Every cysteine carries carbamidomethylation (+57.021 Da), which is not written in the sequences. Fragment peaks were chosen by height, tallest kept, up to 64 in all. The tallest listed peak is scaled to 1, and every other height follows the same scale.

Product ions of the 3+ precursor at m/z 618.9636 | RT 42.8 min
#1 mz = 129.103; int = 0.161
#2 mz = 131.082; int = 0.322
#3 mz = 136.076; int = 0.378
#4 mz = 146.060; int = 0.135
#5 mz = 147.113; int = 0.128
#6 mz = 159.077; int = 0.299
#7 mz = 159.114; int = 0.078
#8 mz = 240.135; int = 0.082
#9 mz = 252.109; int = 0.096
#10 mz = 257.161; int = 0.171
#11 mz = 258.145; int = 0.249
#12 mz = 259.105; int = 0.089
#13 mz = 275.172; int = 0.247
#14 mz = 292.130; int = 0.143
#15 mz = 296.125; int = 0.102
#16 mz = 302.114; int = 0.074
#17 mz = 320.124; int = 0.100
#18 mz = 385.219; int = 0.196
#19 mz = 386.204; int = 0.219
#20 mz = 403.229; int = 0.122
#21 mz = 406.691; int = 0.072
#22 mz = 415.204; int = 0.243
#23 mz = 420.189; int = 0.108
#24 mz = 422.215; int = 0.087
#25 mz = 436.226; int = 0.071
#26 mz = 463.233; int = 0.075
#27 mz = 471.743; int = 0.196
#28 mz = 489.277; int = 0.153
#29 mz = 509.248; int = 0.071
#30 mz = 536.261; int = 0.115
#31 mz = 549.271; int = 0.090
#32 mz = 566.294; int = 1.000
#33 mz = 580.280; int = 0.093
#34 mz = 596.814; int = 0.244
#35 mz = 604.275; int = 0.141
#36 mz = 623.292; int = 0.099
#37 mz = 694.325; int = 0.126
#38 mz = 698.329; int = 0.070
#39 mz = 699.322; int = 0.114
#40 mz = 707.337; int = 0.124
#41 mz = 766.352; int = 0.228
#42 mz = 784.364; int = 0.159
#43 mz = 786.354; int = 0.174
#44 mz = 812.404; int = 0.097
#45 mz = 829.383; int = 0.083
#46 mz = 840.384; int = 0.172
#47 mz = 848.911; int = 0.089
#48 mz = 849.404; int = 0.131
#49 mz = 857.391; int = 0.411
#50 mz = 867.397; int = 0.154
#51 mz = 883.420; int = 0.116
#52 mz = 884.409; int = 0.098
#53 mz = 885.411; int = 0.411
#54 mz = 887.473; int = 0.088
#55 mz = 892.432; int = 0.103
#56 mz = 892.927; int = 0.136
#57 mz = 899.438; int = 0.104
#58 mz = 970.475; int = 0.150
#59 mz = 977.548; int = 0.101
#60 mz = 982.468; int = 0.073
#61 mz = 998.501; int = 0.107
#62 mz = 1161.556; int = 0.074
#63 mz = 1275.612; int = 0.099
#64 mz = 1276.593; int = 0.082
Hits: {"ASGNIHNYLTW(diox)YQQK": "90%"}
Mods: dioxidation on W11
Chemical formula: C83H119N23O26
Mass error: -0.4 ppm
Backbone bonds with an ion: 11 of 14
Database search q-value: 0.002
Protein match: LC protein (LC, A0A0C6EL31)
Residues: 45-59
Order not shown by the fragments: G3-H6
Assignments: [(129.10, "y1-18"), (131.08, "a2"), (136.08, "imm(Y)"), (147.11, "y1"), (159.08, "b2"), (252.11, "int. HN"), (257.16, "y2-18"), (258.15, "y2-17"), (259.11, "int. SGN"), (275.17, "y2"), (292.13, "int. YQ"), (302.11, "int. TW(diox)-18"), (320.12, "int. TW(diox)"), (385.22, "y3-18"), (386.20, "y3-17"), (403.23, "y3"), (420.19, "b8-18^2"), (422.22, "int. GNIH"), (536.26, "b10^2"), (549.27, "y4-17"), (566.29, "y4"), (580.28, "b6"), (694.33, "b7"), (698.33, "y10-17^2"), (784.36, "y5"), (840.38, "y13-17^2"), (848.91, "y13^2"), (857.39, "b8"), (867.40, "y6-18"), (883.42, "y14-18^2"), (885.41, "y6"), (892.43, "y14^2"), (892.93, "y14^2+i"), (970.48, "b9"), (998.50, "y7"), (1161.56, "y8"), (1275.61, "y9")]

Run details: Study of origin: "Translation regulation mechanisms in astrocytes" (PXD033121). Derived from Mus musculus. Protease used: trypsin. MS2 spectra: HCD, acquired on Q Exactive HF.